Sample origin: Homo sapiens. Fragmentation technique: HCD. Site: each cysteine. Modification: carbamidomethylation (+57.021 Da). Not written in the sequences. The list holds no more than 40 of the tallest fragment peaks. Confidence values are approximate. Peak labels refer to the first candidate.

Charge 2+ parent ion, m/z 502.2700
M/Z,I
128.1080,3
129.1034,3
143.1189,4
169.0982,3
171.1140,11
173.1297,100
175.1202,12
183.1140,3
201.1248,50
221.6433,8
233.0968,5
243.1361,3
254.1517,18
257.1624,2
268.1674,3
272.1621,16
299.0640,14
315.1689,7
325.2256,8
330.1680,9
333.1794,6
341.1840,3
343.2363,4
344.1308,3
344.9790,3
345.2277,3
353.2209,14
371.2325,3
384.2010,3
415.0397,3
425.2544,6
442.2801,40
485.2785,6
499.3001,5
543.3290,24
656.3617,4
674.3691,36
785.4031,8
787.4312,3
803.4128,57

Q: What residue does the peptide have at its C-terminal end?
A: R, arginine.

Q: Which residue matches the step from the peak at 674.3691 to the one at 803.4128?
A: With a residue mass of 129.0426, glutamate (E) matches the gap of 129.0437.

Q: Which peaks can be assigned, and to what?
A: [(143.1189, "int AV-28"), (169.0982, "int PA"), (171.1140, "int AV"), (173.1297, "a2"), (175.1202, "y1"), (183.1140, "b2-18"), (201.1248, "b2"), (221.6433, "y4^2"), (233.0968, "int MT"), (243.1361, "int LE"), (257.1624, "y2-17"), (268.1674, "int PAV"), (330.1680, "b3"), (345.2277, "y3"), (425.2544, "y4-17"), (442.2801, "y4"), (543.3290, "y5"), (656.3617, "y6-18"), (674.3691, "y6"), (785.4031, "y7-18"), (803.4128, "y7")]

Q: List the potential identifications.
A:
1. SLEMTPAVR (99%)

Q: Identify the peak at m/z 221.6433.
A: Identity of m/z 221.6433: y4^2 - the last 4 residues (PAVR), charge 2+.

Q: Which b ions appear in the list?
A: b2 and b3.

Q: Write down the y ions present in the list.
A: y1, y3, y4, y5, y6 and y7.

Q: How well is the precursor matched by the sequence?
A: Theoretical m/z 502.2657; mass error +8.6 ppm.